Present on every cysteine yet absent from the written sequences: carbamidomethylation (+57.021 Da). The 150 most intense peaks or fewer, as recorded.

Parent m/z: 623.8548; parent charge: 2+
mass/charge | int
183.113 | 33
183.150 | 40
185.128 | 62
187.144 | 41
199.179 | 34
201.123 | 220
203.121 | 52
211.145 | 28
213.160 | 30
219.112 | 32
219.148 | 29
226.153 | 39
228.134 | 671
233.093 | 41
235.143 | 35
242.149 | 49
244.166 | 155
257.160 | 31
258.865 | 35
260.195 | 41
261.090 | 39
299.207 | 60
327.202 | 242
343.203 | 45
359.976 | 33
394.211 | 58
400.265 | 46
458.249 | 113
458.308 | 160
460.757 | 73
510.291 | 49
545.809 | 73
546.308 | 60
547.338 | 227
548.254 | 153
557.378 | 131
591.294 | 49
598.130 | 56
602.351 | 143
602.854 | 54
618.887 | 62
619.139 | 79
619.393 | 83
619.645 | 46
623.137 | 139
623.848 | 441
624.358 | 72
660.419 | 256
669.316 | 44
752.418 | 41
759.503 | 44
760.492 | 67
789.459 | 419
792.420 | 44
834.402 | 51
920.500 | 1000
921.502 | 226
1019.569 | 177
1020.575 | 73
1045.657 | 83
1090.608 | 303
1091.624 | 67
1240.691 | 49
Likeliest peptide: (carb)-IAVMELFRPK (0.99)
Molecular formula: C57H95N15O14S
Theoretical neutral mass: 1245.6904 Da
Intensity explained: 64%
Residues whose order the peaks leave open: P9-K10
Fragment annotation: y2-H2O 226.153, b2 228.134, int. ME-CO 233.093, y2 244.166, int. ME 261.090, a3 299.207, b3 327.202, y3 400.265, b4 458.249, y7 2+ 460.757, y8 2+ 510.291, y9 2+ 545.809, y9 2+ iso1 546.308, y4 547.338, parent 2+ 623.848, y5 660.419, y6 789.459, y7 920.500, y7 iso1 921.502, y8 1019.569, y8 iso1 1020.575, y9 1090.608

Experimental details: The sample derives from Homo sapiens. Conditions of this sample: material: cell lysate tryptic digest; method: 1D RP UHPLC-MS/MS, 600 min gradient. Protease: trypsin. The data were collected using HCD fragmentation.